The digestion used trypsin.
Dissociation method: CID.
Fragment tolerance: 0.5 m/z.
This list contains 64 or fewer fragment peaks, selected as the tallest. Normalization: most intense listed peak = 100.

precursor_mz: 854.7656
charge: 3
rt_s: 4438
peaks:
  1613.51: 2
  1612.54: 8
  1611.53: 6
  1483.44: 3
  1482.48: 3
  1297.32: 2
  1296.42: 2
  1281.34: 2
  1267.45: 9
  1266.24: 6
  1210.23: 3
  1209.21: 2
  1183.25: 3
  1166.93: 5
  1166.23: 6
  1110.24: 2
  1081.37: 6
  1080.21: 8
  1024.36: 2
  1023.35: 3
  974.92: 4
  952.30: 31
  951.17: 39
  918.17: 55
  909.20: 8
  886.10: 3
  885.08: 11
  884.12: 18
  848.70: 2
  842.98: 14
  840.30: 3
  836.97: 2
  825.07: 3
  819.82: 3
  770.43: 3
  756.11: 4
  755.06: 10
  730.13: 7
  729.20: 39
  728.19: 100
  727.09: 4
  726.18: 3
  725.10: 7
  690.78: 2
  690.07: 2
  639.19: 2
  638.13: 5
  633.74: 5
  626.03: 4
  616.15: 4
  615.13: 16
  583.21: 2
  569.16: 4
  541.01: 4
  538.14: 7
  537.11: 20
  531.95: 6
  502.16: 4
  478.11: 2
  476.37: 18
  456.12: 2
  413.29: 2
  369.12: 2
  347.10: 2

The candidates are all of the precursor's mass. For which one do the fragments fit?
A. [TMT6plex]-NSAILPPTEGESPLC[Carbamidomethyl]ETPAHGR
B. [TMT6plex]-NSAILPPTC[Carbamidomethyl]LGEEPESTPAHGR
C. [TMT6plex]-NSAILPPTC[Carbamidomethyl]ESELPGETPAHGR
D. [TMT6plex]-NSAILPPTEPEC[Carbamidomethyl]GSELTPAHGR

Option B, [TMT6plex]-NSAILPPTC[Carbamidomethyl]LGEEPESTPAHGR. For the b and y ions, the match counts are 15 for A, 26 for B, 16 for C and 14 for D.

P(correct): 99%
Fragment annotation: [(476.37, "y9^2+"), (502.16, "b3"), (537.11, "y5"), (538.14, "y5 M+1"), (615.13, "b4"), (616.15, "b4 M+1"), (633.74, "y12^2+"), (638.13, "y6"), (639.19, "y6 M+1"), (690.07, "y13^2+"), (725.10, "y7"), (726.18, "y7 M+1"), (728.19, "b5"), (729.20, "b5 M+1"), (909.20, "y17-NH3^2+ or y17-H2O^2+"), (918.17, "y17^2+"), (951.17, "y9"), (1023.35, "b8"), (1024.36, "b8 M+1"), (1080.21, "y10"), (1081.37, "y10 M+1"), (1183.25, "b9"), (1209.21, "y11"), (1266.24, "y12"), (1296.42, "b10"), (1297.32, "b10 M+1"), (1482.48, "b12"), (1483.44, "b12 M+1"), (1611.53, "b13")]